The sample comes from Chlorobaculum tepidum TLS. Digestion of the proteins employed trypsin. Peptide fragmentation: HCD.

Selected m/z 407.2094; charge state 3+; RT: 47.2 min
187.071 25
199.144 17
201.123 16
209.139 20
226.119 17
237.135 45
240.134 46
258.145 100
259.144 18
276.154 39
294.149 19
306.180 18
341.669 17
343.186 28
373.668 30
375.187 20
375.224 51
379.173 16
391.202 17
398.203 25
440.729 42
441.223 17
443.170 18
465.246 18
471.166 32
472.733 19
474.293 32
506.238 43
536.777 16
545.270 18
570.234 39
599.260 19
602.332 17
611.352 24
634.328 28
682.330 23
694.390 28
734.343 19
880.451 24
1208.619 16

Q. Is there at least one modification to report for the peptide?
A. Yes, it has oxidation on M5.

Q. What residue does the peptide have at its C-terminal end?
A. K, that is, lysine.

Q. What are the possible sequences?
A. FKDAM[+15.9949]HVVEK
ID confidence: very strong, 99%

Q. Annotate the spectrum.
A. y2-H2O+ (258.145), b2-NH3+ (259.144), y2+ (276.154), y5++ (306.180), b6++ (373.668), y3+ (375.224), b3+ (391.202), int(HVVE) (465.246), int(DAM[+15.9949]H) (471.166), b8++ (472.733), y4+ (474.293), y9++ (536.777), b5-CH4SO+ (545.270), y5+ (611.352), b6-CH4SO+ (682.330), y6-CH4SO+ (694.390), y8-CH4SO+ (880.451)

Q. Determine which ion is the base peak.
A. The ion at m/z 258.145 is y2-H2O+, corresponding to the last 2 residues (EK), charge 1+ after loss of water.

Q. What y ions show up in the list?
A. y2, y3, y4, y5 and y9.